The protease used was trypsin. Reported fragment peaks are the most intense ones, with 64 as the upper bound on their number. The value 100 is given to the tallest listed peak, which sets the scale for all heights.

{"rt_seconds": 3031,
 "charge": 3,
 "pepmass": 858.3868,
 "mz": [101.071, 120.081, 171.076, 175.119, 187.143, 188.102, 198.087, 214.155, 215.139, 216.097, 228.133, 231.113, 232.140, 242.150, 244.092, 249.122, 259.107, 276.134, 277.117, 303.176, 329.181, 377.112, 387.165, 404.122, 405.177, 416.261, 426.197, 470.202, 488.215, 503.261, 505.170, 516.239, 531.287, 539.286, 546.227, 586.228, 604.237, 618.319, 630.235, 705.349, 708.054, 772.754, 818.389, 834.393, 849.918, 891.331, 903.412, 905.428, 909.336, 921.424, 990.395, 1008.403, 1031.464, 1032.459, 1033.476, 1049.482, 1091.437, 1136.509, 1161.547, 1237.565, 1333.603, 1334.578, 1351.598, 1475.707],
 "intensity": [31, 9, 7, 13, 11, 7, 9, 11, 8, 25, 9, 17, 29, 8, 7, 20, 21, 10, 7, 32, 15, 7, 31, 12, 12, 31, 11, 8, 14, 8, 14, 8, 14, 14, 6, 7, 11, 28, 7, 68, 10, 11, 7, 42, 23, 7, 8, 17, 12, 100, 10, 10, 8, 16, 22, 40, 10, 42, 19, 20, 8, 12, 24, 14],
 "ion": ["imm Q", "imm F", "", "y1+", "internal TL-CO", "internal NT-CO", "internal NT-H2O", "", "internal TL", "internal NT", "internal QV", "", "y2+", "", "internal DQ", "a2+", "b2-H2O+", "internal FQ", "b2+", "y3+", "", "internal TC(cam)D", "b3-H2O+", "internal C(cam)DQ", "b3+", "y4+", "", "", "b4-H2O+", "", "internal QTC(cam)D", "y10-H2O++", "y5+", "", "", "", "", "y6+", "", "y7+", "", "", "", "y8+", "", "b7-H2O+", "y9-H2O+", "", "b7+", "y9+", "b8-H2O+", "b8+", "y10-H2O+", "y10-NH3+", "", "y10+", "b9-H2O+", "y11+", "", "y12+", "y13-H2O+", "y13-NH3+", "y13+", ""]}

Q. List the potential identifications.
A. EFQTC(cam)DQVTLNTSQSESSDLAGR (0.99)
Apparently also in the isolation window: QISNLQQSISDAEQR (2+), giving 242.150 is b2+; 329.181 is b3+; 503.261 is y4+; 818.389 is y7+; 905.428 is y8+; 1033.476 is y9+; 1161.547 is y10+; 1475.707 is y13+